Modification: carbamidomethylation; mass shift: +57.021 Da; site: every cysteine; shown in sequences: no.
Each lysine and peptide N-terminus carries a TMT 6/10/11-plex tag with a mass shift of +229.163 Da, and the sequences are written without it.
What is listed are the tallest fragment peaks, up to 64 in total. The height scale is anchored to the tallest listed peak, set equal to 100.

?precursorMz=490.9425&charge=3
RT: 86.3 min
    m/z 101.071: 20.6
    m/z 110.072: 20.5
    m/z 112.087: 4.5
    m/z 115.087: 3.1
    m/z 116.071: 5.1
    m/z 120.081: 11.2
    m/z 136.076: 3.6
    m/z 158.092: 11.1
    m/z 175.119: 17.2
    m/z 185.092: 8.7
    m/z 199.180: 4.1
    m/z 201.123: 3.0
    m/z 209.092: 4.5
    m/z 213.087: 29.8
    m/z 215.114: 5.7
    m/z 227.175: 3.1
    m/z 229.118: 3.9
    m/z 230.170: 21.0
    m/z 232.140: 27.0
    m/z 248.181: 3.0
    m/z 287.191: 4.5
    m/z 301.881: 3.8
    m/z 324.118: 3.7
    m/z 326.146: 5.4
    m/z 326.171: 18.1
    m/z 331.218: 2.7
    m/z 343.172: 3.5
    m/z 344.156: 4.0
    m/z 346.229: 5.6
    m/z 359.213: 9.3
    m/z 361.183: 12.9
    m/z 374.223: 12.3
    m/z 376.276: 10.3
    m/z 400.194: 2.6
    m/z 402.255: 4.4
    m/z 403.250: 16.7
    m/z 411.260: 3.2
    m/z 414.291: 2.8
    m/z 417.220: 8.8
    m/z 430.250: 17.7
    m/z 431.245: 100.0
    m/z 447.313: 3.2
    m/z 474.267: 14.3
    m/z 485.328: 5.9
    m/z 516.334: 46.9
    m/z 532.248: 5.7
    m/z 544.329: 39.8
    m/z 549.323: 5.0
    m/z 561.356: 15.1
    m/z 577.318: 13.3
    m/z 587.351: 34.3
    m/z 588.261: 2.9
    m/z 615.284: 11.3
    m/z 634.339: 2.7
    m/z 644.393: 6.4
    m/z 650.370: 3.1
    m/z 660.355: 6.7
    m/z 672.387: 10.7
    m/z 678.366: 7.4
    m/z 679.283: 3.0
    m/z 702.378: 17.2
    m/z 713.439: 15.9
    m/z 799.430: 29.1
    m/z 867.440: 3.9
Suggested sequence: GSGLQPDLIEGR (0.99)
Modifications: only the fixed ones
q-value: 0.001
Protein match: Ankyrin-1 (Ank1, Q02357)
Location: 1835-1846
Protein's organism: Mus musculus
Order not fixed by the main ion series: none
What each peak is: 431.245 b3, 516.334 a4, 544.329 b4, 587.351 y5, 213.087 PD internal, 799.430 y7, 232.140 y2, 230.170 whole tag, 101.071 imm(Q), 326.171 PDL internal, 175.119 y1, 702.378 y6, 403.250 a3, 474.267 y4, 361.183 y3, 374.223 b2, 158.092 y1-NH3, 672.387 b5, 185.092 PD-CO internal, 644.393 a5, 215.114 y2-NH3, 346.229 a2, 287.191 b1, 112.087 imm(R-NH3), 199.180 LI-CO internal, 344.156 y3-NH3, 229.118 DL internal, 867.440 b7-NH3, 343.172 y3-H2O, 227.175 LI internal, 201.123 DL-CO internal
Further peaks fit a co-eluting peptide: EAFTIM(ox)DQNR, charge 3, m/z 490.58; its peaks: 417.220 y3, 430.250 b2, 532.248 y4, 577.318 b3, 678.366 b4, 679.283 y5

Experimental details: Sample source (organism): Mus musculus. Sample conditions: material: heart; mixed conditions: sexes and strains or genotypes in one TMT set; fraction: 3. Peptides were produced with trypsin as the protease. Mass spectrometer Q Exactive HF, fragmentation HCD.